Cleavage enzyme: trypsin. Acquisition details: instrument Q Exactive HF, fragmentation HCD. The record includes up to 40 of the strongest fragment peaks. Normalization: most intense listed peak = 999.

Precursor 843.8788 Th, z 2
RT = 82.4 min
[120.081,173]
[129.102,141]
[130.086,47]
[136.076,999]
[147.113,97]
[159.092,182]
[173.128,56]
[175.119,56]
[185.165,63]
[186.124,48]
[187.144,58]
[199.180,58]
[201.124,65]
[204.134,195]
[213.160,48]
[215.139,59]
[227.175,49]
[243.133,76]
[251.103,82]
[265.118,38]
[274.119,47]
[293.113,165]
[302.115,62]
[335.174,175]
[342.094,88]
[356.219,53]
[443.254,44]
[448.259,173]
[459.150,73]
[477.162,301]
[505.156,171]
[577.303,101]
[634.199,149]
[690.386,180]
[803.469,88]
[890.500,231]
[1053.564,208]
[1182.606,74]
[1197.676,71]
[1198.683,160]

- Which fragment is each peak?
  - 129.102: y1-H2O+
- 130.086: y1-NH3+
- 136.076: imm Y
- 147.113: y1+
- 173.128: internal-SI-CO
- 186.124: y2-H2O+
- 199.180: internal-IL-CO
- 201.124: internal-SI
- 204.134: y2+
- 215.139: internal-LE-CO
- 227.175: internal-IL
- 243.133: internal-LE
- 251.103: internal-YS
- 265.118: internal-YE-CO
- 293.113: internal-YE
- 335.174: y3+
- 342.094: b3+
- 356.219: internal-ILE
- 448.259: y4+
- 477.162: a4+
- 505.156: b4+
- 577.303: y5+
- 634.199: b5+
- 690.386: y6+
- 803.469: y7+
- 890.500: y8+
- 1053.564: y9+
- 1182.606: y10+

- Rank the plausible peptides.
  (-17.03)-QDDYEYSILELMGK, probability 99%